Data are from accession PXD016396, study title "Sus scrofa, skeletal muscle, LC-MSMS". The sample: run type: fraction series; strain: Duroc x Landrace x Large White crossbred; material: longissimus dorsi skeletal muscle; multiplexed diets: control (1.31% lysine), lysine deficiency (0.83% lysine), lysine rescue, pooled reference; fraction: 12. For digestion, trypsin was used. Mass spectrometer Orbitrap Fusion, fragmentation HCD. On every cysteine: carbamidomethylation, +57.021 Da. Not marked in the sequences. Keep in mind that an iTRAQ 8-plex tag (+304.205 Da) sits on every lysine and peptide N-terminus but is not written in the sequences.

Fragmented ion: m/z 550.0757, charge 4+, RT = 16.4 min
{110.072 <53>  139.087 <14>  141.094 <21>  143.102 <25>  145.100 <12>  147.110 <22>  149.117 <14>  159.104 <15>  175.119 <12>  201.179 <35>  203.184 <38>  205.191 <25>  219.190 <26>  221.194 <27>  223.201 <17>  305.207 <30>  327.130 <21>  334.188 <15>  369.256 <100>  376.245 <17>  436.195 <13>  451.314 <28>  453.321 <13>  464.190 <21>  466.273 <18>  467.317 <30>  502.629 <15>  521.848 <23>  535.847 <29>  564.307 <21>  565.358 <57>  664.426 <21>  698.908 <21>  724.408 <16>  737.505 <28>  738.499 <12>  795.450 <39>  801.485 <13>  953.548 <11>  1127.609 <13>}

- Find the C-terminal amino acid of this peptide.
  The residue is lysine (K).

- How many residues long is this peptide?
  11 residues long.

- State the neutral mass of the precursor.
  It comes to 2196.274 Da, via (m/z − 1.00728) × 4.

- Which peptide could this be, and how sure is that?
  KPVHPNDHVNK, near certain, 99%

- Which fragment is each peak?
  110.07  Imm-H
327.13  PND internal
334.19  PVH internal
369.26  b1(2+)
451.31  y1
464.19  HPND internal
466.27  b7(3+)
467.32  b3(2+)
535.85  b4(2+)
564.31  y7(2+)
565.36  y2
664.43  y3
698.91  b7(2+)
737.51  b1
801.49  y4
1127.61  y7